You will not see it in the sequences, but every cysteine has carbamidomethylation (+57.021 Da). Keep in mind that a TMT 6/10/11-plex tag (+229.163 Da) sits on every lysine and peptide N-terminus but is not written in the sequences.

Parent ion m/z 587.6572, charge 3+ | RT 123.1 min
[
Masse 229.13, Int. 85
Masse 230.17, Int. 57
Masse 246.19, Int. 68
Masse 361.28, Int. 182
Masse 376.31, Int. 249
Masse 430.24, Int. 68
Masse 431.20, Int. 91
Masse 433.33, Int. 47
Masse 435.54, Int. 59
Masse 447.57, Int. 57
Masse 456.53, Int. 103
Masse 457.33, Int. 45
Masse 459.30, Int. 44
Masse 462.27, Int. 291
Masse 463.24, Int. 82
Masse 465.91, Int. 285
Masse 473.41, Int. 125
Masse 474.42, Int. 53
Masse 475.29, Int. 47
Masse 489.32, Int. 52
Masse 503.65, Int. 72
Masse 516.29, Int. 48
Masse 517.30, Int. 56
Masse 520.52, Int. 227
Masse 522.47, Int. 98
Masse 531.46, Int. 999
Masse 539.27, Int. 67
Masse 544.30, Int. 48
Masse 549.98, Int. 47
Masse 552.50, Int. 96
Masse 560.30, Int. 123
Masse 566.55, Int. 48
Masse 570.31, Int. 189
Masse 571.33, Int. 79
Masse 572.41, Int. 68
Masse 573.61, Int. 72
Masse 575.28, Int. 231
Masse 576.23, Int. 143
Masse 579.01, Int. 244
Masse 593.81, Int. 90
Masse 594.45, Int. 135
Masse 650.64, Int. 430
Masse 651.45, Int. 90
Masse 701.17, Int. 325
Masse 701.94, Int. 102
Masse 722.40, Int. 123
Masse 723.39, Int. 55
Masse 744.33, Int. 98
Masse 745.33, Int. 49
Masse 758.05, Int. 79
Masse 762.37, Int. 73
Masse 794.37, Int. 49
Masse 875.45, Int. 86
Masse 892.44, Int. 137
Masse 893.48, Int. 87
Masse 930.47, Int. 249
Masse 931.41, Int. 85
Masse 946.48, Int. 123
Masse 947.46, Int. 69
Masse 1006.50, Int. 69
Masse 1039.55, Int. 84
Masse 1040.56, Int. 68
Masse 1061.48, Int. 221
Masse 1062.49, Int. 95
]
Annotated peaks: y2 +AR at 246.19, y3 +D at 361.28, y4 +T at 462.27, y5 +L at 575.28, y6 +F at 722.40, y7 2+ +F at 435.54, y9 2+ +FD at 566.55, b2 +LL at 456.53, b6 at 892.44, b7 +F at 1039.55, b7 2+ at 520.52, b8 2+ +F at 593.81, b9 2+ +L at 650.64, b10 2+ +T at 701.17, y4 M+1 at 463.24, y6 M+1 at 723.39, b6 M+1 at 893.48, b7 M+1 at 1040.56
Proposed peptides:
- LLSSFDFFLTDAR (firm, 99%)
Mass error: +8.5 ppm; Explained intensity: 33%; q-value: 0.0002; Protein match: Ribosomal L1 domain-containing protein 1 (RSL1D1, O76021); Neutral mass: 1759.950 Da; Residues the ladder does not order: L1-L2, F5-D6, A12-R13

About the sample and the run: This sample is of Homo sapiens origin. Conditions of this sample: material: formalin-fixed paraffin-embedded tumour tissue; clinical group: soft tissue sarcoma; mixed: 10 sarcoma patient samples plus pooled reference; fraction: high-pH fraction 05. Enzyme: trypsin. Instrument used: Orbitrap Fusion Lumos. Fragmentation used: CID. Fragment m/z values are accurate only to about 0.5.